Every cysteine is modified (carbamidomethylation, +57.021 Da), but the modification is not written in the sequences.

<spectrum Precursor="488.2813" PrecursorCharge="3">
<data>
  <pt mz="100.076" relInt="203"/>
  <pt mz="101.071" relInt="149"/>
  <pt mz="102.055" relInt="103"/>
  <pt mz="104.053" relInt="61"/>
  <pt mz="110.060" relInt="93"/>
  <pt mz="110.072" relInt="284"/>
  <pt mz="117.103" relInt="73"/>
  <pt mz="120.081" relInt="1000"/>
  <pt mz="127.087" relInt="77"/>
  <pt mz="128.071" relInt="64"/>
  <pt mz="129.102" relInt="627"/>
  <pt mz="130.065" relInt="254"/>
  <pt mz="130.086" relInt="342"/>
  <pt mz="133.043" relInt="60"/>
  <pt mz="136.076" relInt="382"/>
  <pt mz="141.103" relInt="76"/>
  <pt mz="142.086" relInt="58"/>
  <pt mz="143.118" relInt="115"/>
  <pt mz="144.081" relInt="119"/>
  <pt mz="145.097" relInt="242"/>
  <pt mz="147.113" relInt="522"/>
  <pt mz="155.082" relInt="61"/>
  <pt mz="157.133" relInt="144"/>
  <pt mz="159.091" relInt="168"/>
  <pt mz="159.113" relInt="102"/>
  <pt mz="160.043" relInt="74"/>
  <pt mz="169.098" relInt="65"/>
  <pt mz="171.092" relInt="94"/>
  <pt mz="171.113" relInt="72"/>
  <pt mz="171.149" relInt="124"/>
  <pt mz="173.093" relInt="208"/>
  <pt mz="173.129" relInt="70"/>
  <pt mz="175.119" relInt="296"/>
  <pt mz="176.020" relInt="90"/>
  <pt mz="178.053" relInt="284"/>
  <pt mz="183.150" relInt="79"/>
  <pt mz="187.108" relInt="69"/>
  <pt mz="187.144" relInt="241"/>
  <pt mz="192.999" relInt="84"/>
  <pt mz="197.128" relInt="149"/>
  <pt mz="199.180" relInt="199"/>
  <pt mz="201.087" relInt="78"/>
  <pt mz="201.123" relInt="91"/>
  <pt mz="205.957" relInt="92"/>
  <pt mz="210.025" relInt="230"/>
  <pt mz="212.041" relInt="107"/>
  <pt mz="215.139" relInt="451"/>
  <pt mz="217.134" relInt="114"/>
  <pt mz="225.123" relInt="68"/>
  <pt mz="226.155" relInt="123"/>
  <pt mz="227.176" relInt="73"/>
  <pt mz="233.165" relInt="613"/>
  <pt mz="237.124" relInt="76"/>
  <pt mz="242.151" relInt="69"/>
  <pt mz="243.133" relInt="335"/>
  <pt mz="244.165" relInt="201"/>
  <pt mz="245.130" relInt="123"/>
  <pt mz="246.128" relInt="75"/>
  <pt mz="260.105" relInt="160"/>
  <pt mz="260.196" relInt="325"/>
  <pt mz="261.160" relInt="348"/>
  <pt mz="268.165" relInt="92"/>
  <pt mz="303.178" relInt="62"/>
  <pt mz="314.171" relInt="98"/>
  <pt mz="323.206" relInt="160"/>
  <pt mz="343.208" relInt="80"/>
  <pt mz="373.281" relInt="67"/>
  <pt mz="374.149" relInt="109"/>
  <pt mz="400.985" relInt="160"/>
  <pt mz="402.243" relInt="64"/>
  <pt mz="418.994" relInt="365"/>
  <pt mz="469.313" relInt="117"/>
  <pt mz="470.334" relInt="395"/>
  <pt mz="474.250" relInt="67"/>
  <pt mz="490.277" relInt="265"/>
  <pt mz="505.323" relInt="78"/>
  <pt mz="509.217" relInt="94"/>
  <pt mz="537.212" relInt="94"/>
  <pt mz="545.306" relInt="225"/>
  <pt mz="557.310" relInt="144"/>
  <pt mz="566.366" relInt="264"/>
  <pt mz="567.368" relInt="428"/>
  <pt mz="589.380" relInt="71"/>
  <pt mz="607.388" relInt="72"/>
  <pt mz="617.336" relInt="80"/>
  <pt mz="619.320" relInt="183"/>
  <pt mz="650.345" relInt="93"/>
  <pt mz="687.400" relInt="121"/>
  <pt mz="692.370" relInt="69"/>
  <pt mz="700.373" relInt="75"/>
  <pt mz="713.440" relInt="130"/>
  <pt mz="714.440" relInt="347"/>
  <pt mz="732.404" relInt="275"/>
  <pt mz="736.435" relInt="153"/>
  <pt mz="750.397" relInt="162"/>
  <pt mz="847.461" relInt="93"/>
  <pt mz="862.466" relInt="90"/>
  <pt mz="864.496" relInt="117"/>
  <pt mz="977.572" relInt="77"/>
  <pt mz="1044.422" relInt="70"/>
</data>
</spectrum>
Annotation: 147.11 = y1 | 260.20 = y2 | 373.28 = y3 | 187.14 = y3^2+ | 470.33 = y4 | 607.39 = y5 | 736.44 = y6 | 864.50 = y7 | 977.57 = y8 | 173.09 = b2 | 129.10 = y1-H2O | 130.09 = y1-NH3 | 847.46 = y7-NH3 | 687.40 = y12-H2O^2+ | 155.08 = b2-H2O | 268.17 = b3-H2O | 650.35 = b12-NH3^2+ | 145.10 = a2 | 314.17 = internal-LEA | 101.07 = imm(Q) | 102.06 = imm(E) | 110.07 = imm(H)
Proposed peptide: ATLEALQEHPLLK
Reliability: 99%
Formula: C66H111N17O20 | Intensity explained: 26% | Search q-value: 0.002 | Neutral mass: 1461.822 Da | Residues the ladder does not order: A1-T2, L3-A5

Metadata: Digestion enzyme: trypsin. Peaks come from MaxQuant's processed lists, in which most multiply charged fragments are given as 1+.